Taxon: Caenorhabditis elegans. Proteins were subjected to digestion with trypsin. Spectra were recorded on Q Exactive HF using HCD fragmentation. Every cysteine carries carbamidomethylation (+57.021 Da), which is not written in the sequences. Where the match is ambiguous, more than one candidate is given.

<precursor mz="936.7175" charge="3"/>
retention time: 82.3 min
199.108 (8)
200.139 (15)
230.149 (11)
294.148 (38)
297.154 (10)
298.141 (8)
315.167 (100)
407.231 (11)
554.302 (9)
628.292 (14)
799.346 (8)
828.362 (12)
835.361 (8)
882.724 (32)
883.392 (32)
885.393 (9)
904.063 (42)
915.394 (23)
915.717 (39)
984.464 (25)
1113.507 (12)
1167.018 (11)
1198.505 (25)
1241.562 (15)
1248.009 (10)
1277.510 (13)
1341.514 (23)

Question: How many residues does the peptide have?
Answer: Residues: 25.

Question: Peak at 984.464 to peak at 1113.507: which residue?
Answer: The peaks are 129.043 apart, matching glutamate (E) with residue mass 129.043.

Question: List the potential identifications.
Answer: KADPTDEAGVEGAKS(ph)DDEDDEFLM(ox)K - 0.99

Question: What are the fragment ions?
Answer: PT internal (199.11); b2+ (200.14); y2-CH4SO+ (230.15); y2+ (294.15); b3-H2O+ (297.15); b3-NH3+ (298.14); b3+ (315.17); y3+ (407.23); y4+ (554.30); b6+ (628.29); y14-H3PO4++ (799.35); b8+ (828.36); b9+ (885.39); precursor-H3PO4+++ (904.06); b10+ (984.46); b11+ (1113.51); y22-H3PO4++ (1198.51); b13+ (1241.56); y11-H3PO4+ (1341.51)

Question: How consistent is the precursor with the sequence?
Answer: The calculated m/z is 936.7196, so the error is -2.2 ppm.

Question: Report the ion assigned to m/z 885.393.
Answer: The signal at m/z 885.393 corresponds to b9+, namely the first 9 residues (KADPTDEAG), charge 1+.